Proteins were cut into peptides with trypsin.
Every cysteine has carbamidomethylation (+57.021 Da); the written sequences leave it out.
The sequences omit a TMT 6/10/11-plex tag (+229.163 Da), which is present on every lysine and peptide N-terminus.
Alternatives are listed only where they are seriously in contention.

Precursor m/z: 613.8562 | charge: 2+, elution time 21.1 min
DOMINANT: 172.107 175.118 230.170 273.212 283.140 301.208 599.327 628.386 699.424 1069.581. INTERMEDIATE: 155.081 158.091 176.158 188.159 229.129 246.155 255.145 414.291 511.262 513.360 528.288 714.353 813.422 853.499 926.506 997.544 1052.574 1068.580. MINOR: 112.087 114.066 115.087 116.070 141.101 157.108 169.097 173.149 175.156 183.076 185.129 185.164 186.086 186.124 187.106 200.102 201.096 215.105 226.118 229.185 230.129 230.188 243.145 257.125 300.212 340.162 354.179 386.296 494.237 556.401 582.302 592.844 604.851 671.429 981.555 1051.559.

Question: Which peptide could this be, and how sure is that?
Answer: ALVDAPGQAR
Confidence: near certain
Lower-ranked matches: none

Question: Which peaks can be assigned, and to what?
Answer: 175.118 y1 | 246.155 y2 | 528.288 y5 | 599.327 y6 | 714.353 y7 | 813.422 y8 | 926.506 y9 | 301.208 b1 | 414.291 b2 | 513.360 b3 | 628.386 b4 | 699.424 b5 | 853.499 b7 | 981.555 b8 | 157.108 y1-H2O | 158.091 y1-NH3 | 229.129 y2-NH3 | 511.262 y5-NH3 | 582.302 y6-NH3 | 273.212 a1 | 386.296 a2 | 671.429 a5 | 604.851 p-H2O++ | 141.101 internal-AP-CO | 155.081 internal-PG | 169.097 internal-AP | 172.107 internal-QA-CO | 186.086 internal-GQ | 200.102 internal-QA | 226.118 internal-APG | 257.125 internal-GQA | 283.140 internal-PGQ | 354.179 internal-APGQ | 112.087 immonium R-NH3 | 230.170 cleaved tag